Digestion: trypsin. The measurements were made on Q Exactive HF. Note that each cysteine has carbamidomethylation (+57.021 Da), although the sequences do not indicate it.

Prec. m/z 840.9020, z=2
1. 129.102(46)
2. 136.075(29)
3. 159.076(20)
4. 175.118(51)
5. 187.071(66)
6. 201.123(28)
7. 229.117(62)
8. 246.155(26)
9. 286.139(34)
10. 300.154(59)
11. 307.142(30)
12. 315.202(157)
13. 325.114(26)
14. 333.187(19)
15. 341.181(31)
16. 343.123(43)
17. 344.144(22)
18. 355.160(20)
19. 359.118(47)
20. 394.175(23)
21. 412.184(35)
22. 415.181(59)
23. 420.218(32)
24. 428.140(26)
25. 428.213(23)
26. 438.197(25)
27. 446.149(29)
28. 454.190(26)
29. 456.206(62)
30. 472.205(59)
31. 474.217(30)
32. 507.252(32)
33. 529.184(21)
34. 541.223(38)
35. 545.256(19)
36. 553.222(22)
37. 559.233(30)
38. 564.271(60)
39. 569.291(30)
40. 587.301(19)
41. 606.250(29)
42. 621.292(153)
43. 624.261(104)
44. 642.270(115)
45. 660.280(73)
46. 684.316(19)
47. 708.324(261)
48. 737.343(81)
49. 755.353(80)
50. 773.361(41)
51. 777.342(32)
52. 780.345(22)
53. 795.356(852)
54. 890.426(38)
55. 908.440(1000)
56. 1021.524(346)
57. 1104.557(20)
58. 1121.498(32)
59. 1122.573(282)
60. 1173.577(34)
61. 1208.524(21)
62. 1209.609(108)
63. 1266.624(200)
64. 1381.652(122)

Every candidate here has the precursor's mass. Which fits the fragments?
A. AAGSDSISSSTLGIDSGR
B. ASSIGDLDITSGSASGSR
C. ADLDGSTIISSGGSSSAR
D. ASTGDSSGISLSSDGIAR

Best fit: C

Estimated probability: 0.99
Identified fragments:
159.076	a2
175.118	y1
187.071	b2
201.123	int IS
229.117	int DL
246.155	y2
286.139	int LDG
300.154	b3
333.187	y3
344.144	int DLD
415.181	b4
420.218	y4
454.190	b5-H2O
472.205	b5
507.252	y5
541.223	b6-H2O
559.233	b6
564.271	y6
621.292	y7
642.270	b7-H2O
660.280	b7
708.324	y8
755.353	b8-H2O
773.361	b8
777.342	y9-H2O
795.356	y9
890.426	y10-H2O
908.440	y10
1021.524	y11
1104.557	y12-H2O
1122.573	y12
1209.609	y13
1266.624	y14
1381.652	y15